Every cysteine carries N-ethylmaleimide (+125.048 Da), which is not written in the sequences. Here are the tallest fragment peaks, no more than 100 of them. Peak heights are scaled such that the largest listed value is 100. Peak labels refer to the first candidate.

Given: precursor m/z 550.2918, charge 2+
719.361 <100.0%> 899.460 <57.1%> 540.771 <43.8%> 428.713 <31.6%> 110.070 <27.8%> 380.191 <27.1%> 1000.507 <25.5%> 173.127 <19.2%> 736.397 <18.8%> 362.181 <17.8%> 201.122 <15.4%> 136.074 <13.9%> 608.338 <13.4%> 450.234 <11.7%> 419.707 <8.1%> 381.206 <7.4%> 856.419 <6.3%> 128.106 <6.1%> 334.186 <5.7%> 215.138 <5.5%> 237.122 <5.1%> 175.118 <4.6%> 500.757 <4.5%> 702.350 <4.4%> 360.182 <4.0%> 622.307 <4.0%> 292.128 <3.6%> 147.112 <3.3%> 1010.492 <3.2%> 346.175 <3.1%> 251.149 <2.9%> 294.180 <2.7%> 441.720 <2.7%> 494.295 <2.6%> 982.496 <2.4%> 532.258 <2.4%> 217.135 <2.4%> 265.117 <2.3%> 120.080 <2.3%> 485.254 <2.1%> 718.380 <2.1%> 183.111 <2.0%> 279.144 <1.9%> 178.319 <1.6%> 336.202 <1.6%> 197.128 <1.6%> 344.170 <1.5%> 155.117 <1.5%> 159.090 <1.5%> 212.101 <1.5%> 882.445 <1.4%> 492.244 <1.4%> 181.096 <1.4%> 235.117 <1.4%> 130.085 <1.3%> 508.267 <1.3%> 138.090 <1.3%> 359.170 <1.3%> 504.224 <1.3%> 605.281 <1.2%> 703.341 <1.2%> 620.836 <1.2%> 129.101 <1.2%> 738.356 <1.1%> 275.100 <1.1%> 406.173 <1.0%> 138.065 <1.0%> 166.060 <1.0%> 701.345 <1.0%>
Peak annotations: y1 147.112, y2 294.180, y4 494.295, y5 608.338, y6 736.397, y7 899.460, y7++ 450.234, y8 1000.507, y8++ 500.757, b2 201.122, b4 492.244, y1-H2O 129.101, y1-NH3 130.085, y6-H2O 718.380, y7-NH3++ 441.720, y8-H2O 982.496, b2-H2O 183.111, b3-H2O 346.175, b6-NH3 702.350, a2 173.127, int TY-CO 237.122, int TY 265.117, int YQ 292.128, int YQN 406.173, imm(F) 120.080, imm(Y) 136.074
ID: VTYQNLSFK
Conf.: 99%
Calculated mass: 1098.5710 Da
Mass error: -1.7 ppm
Bonds covered: 7 of 8
Measured neutral mass: 1098.569 Da
Order taken from the database: L6-S7

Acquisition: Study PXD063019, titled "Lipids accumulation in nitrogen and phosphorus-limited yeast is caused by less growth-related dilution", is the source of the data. The study's record names Yarrowia lipolytica and Rhodotorula toruloides. Sample conditions: strain: IFO0880; material: cells; method: label-free data-dependent acquisition, Orbitrap Fusion Lumos. The sample was digested using trypsin. Ions fragmented via HCD.